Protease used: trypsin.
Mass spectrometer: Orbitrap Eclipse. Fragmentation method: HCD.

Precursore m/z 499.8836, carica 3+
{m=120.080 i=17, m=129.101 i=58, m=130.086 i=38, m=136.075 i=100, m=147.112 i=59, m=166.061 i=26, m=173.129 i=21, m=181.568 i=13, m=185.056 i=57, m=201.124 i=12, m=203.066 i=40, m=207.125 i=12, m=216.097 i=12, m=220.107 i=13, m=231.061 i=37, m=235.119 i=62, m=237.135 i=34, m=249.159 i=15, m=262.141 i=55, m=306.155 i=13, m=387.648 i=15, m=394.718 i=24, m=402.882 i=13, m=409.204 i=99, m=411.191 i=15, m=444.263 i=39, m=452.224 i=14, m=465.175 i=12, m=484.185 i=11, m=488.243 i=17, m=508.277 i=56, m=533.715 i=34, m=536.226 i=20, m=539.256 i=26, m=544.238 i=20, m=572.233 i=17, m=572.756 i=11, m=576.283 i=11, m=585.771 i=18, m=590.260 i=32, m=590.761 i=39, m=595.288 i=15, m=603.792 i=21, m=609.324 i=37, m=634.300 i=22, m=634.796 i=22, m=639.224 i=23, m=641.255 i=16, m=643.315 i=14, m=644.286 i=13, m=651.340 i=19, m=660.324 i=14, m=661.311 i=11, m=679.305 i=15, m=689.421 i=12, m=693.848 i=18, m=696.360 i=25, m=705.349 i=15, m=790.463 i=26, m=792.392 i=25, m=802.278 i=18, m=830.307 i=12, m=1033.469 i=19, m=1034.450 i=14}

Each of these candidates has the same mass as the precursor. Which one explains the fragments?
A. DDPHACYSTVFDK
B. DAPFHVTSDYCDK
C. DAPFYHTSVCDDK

Result: A, DDPHACYSTVFDK.

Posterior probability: 99%
Marked peaks: [(147.112, "y1"), (262.141, "y2"), (409.204, "y3"), (508.277, "y4"), (609.324, "y5"), (696.360, "y6"), (1033.469, "y9"), (585.771, "y10++"), (634.300, "y11++"), (231.061, "b2"), (465.175, "b4"), (639.224, "b6"), (802.278, "b7"), (129.101, "y1-H2O"), (130.086, "y1-NH3"), (203.066, "a2"), (173.129, "internal TV-CO"), (201.124, "internal TV"), (207.125, "internal PH-CO"), (235.119, "internal PH"), (306.155, "internal PHA"), (572.233, "internal PHACY"), (120.080, "imm F"), (136.075, "imm Y"), (634.796, "y11++ 13C")]